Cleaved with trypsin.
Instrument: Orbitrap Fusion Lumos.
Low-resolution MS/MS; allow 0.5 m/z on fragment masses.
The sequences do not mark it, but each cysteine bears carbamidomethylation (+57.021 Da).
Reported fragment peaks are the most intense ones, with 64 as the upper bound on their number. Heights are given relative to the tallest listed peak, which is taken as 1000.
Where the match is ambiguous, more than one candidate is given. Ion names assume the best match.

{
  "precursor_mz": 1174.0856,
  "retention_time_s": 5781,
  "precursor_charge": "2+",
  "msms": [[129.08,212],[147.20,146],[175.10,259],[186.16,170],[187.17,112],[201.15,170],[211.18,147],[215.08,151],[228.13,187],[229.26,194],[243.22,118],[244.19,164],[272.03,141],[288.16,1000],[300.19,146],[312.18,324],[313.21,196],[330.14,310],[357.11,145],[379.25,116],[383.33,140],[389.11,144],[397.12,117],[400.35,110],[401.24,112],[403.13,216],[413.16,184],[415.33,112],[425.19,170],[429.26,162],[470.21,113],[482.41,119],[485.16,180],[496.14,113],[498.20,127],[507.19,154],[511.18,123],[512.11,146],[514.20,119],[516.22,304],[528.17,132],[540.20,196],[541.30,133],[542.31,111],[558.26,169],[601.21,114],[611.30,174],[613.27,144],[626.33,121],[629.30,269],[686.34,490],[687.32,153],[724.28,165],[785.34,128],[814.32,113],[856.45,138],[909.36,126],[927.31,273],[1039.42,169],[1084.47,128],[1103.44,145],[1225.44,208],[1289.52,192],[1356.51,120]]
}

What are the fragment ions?
| m/z | ion |
|---|---|
| 175.10 | y1 |
| 288.16 | y2 |
| 403.13 | y3 |
| 516.22 | y4 |
| 686.34 | y6 |
| 785.34 | y7 |
| 1103.44 | y10 |
| 1289.52 | y12 |
| 330.14 | b3 |
| 558.26 | b5 |
| 856.45 | b8 |
| 927.31 | b9 |
| 498.20 | y4-H2O |
| 312.18 | b3-H2O |
| 425.19 | b4-H2O |
| 540.20 | b5-H2O |
| 724.28 | b7-H2O |
| 909.36 | b9-H2O |
| 201.15 | a2 |
| 601.21 | a6 |
| 611.30 | y5-H2O or b6-H2O |
| 629.30 | b6 or y5 |
| 687.32 | y6 M+1 |

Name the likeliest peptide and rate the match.
* EVTLDALNAMGEGNM[+15.9949]VGLLDIR (0.98)